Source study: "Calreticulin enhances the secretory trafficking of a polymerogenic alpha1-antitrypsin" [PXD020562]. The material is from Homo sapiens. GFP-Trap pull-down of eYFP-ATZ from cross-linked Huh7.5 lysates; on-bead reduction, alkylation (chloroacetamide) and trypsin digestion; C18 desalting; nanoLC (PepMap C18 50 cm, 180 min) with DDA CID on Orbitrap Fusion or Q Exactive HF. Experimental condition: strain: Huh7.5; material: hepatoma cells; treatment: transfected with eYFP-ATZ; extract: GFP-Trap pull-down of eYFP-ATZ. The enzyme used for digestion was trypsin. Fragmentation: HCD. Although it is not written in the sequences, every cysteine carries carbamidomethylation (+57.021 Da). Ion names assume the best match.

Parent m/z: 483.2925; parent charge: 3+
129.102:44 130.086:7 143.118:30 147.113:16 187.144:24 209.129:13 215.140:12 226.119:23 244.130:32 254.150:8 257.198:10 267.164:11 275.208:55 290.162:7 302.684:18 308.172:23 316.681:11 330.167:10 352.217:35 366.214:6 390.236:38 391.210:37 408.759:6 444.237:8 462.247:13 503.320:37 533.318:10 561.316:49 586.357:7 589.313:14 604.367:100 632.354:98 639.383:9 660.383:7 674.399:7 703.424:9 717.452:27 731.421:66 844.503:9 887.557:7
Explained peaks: 129.102 [y1-H2O], 130.086 [y1-NH3], 147.113 [y1], 330.167 [int. DLT], 366.214 [b6 2+], 586.357 [y5-H2O], 604.367 [y5], 660.383 [y11 2+], 717.452 [y6], 731.421 [b6], 844.503 [b7]
Sequence: KLFVQDLTTRVK (confidence 0.90)
Backbone bonds with an ion: 4 of 11
Taxon: Homo sapiens
Residues the ladder does not order: L2-D6, T8-V11